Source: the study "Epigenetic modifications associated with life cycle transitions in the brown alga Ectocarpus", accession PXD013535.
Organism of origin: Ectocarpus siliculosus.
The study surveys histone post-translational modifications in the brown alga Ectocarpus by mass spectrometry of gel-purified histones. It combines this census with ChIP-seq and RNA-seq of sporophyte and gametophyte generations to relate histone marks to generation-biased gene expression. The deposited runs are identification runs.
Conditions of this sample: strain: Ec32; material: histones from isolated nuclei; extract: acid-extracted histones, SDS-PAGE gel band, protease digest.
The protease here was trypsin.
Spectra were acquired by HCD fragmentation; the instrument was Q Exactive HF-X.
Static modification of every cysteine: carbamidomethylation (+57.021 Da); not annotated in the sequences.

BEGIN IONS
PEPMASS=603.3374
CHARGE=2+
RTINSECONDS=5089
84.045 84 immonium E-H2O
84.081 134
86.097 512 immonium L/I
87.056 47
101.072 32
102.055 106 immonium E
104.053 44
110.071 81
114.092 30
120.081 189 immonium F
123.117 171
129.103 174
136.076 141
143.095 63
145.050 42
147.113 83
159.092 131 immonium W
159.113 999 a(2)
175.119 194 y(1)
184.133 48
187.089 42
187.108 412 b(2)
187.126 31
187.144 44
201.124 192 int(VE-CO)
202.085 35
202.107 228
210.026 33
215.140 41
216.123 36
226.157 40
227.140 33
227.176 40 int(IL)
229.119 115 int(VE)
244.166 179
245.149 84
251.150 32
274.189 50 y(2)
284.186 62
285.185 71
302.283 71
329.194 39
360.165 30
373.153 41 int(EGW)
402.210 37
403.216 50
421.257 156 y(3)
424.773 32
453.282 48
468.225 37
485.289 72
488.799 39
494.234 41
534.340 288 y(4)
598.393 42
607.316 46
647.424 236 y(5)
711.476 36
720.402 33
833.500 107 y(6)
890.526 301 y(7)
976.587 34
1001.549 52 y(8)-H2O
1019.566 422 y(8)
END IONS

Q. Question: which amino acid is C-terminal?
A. R = arginine.

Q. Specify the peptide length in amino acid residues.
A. It contains 10 residues.

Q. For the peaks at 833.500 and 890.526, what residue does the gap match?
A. The difference is 57.026, which corresponds to glycine (G), residue mass 57.021.

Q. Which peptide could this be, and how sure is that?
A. SVEGWILFVR
Estimated probability: 99%